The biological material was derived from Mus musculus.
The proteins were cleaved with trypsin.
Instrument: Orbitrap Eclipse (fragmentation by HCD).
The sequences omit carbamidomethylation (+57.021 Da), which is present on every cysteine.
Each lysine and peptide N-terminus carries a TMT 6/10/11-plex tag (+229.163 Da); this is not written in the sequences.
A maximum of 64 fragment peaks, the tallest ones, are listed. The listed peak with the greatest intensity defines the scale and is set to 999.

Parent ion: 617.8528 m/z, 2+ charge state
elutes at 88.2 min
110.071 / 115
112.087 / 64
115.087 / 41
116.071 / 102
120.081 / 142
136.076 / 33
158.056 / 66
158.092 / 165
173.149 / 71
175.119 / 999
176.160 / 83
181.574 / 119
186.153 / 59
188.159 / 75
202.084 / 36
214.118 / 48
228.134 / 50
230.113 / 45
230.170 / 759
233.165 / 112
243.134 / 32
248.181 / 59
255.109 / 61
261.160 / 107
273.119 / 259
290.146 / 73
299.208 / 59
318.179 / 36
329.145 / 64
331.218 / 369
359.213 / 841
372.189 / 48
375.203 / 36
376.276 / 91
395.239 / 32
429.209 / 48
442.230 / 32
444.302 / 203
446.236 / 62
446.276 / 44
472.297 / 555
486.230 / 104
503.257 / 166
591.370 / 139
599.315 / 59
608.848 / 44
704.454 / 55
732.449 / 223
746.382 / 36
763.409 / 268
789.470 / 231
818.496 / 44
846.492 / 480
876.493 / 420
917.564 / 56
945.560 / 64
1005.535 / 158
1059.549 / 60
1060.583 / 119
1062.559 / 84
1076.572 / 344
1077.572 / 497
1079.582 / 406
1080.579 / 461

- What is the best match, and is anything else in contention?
  1. Q[Deamidated]IFLGGVDR	secure, 99%

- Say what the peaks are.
  immonium R-NH3 at 112.087 | immonium F at 120.081 | y1-NH3 at 158.092 | y1 at 175.119 | internal GGV at 214.118 | internal LGG at 228.134 | intact tag at 230.170 | internal IF-CO at 233.165 | internal IF at 261.160 | y2-NH3 at 273.119 | y2 at 290.146 | internal FLG at 318.179 | internal GGVD at 329.145 | a1 at 331.218 | b1 at 359.213 | y3-NH3 at 372.189 | internal FLGG at 375.203 | y4-NH3 at 429.209 | a2 at 444.302 | y4 at 446.236 | b2 at 472.297 | y5-NH3 at 486.230 | y5 at 503.257 | a3 at 591.370 | y6-NH3 at 599.315 | prec-H2O²⁺ at 608.848 | a4 at 704.454 | b4 at 732.449 | y7-NH3 at 746.382 | y7 at 763.409 | b5 at 789.470 | a6 at 818.496 | b6 at 846.492 | y8 at 876.493 | a7 at 917.564 | b7 at 945.560 | b8 at 1060.583

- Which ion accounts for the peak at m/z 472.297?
  m/z 472.297 = b2; the first 2 residues (QI), charge 1+.

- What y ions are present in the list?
  y1, y2, y4, y5, y7 and y8.